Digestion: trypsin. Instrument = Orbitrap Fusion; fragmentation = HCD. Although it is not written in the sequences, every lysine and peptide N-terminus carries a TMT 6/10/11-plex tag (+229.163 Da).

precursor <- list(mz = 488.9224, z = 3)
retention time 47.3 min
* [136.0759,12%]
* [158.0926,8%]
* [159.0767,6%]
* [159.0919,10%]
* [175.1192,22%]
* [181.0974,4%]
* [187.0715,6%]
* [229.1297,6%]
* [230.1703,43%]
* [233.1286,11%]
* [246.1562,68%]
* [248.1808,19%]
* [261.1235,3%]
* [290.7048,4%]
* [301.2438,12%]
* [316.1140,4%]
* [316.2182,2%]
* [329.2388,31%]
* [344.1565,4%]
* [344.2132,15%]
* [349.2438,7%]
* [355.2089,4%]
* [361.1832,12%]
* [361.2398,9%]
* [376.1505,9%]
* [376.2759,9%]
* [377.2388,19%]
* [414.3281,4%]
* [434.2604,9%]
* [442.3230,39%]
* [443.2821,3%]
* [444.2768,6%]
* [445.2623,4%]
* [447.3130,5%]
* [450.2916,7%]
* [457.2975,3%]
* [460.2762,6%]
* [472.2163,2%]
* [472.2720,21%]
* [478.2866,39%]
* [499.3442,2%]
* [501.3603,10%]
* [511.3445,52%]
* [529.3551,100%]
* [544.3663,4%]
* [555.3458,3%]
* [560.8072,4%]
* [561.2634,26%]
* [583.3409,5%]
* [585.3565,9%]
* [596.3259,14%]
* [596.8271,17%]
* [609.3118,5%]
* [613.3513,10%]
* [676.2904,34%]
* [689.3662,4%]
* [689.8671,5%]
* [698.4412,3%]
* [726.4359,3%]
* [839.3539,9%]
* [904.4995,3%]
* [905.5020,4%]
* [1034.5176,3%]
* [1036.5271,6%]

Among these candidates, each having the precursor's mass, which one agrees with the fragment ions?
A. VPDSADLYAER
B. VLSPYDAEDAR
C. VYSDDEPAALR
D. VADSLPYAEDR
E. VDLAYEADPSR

Pick B, VLSPYDAEDAR.

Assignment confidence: very strong
Fragment matches:
- 175.1192: y1
- 246.1562: y2
- 361.1832: y3
- 181.0974: y3²⁺
- 561.2634: y5
- 676.2904: y6
- 839.3539: y7
- 329.2388: b1
- 442.3230: b2
- 529.3551: b3
- 904.4995: b6
- 158.0926: y1-NH3
- 229.1297: y2-NH3
- 344.1565: y3-NH3
- 472.2163: y4-H2O
- 511.3445: b3-H2O
- 301.2438: a1
- 414.3281: a2
- 501.3603: a3
- 159.0767: int(DA-CO)
- 187.0715: int(DA)
- 233.1286: int(PY-CO)
- 261.1235: int(PY)
- 316.1140: int(DAE)
- 376.1505: int(PYD)
- 136.0759: Y immonium
- 230.1703: whole tag